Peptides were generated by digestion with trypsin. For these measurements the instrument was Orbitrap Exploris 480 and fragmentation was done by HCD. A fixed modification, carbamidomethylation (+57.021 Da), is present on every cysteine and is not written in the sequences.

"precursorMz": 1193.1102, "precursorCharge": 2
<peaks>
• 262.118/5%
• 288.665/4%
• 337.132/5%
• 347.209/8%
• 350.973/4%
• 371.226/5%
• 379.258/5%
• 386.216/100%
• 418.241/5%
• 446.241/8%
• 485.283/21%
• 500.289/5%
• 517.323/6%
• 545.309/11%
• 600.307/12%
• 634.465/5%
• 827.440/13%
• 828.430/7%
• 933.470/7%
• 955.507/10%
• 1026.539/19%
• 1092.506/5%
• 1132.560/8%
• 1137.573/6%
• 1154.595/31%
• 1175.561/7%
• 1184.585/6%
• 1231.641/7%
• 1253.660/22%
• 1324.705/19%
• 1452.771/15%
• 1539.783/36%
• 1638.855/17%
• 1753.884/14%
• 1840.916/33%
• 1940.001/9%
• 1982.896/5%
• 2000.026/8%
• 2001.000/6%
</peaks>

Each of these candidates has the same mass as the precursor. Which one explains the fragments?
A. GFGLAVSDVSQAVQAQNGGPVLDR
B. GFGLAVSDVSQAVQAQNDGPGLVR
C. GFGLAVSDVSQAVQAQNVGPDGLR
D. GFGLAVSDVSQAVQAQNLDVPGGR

The answer is D, GFGLAVSDVSQAVQAQNLDVPGGR. Matched b and y ions stand at 18 for A, 18 for B, 18 for C and 22 for D.

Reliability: 0.99
Fragment annotation:
386.216,y4
485.283,y5
600.307,y6
827.440,y8
955.507,y9
1026.539,y10
1154.595,y11
1253.660,y12
1324.705,y13
1452.771,y14
1539.783,y15
1638.855,y16
1753.884,y17
1840.916,y18
1940.001,y19
262.118,b3
446.241,b5
545.309,b6
933.470,b10
1132.560,b12
1231.641,b13
2000.026,b20
1137.573,y11-NH3
828.430,b9-H2O
1184.585,prec-NH3++